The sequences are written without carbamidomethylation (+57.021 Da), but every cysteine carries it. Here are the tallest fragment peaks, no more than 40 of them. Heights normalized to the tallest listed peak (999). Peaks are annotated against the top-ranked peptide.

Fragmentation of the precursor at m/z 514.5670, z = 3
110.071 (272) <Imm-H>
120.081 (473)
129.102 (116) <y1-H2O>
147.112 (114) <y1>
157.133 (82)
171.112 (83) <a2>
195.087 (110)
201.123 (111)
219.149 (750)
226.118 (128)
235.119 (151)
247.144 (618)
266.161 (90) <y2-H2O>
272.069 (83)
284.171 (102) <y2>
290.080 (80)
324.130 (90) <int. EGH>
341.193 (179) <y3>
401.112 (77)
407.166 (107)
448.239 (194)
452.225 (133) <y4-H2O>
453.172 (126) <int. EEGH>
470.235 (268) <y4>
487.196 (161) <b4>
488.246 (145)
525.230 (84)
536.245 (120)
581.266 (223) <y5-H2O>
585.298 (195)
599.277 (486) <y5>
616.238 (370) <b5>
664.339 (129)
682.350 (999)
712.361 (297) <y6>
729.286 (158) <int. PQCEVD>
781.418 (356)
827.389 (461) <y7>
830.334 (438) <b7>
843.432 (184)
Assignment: TPQCEVDLEEGHK, confident, 99%
Modifications: only the fixed ones; Calculated monoisotopic mass: 1540.6828 Da; Explained intensity: 45%; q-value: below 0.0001; Residues the ladder does not order: T1-C4
Further peaks fit a co-eluting peptide: FVVPHTAEK (2+), giving b2 247.144, y4 448.239, y5 585.298, y6 682.350, y7 781.418

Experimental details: Sample species: Schistosoma mansoni. Sample details: material: esophageal fragment of adult worm; time: adult, 45 days after mouse infection. Proteins were subjected to digestion with trypsin. For these measurements the instrument was Q Exactive HF.